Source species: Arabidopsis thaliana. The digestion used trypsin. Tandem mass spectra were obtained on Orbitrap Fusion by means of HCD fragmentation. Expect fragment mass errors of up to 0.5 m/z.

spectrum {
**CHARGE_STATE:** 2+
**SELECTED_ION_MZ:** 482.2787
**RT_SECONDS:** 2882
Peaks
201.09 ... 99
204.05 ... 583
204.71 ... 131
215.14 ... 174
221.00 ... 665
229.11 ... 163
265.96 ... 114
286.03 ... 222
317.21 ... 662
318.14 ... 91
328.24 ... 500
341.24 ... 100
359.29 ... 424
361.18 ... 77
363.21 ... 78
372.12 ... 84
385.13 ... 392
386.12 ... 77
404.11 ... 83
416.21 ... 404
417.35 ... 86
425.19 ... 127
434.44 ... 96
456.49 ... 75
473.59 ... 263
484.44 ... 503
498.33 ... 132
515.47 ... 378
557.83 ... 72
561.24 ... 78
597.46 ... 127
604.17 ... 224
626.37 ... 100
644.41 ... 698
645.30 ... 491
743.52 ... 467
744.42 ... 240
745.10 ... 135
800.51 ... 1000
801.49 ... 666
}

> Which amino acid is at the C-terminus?
Lysine, written K.

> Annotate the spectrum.
y2 at 204.05; b2 at 221.00; y3 at 317.21; y7-H2O²⁺ at 363.21; y4 at 416.21; y4 M+1 at 417.35; parent-H2O²⁺ at 473.59; y5-NH3 at 498.33; y5 at 515.47; y6-H2O at 626.37; y6 at 644.41; y7 at 743.52; y7 M+1 at 744.42; y8 at 800.51; y8 M+1 at 801.49

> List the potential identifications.
YGVEVVIGK
Match probability: 99%

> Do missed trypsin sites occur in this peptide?
None were missed.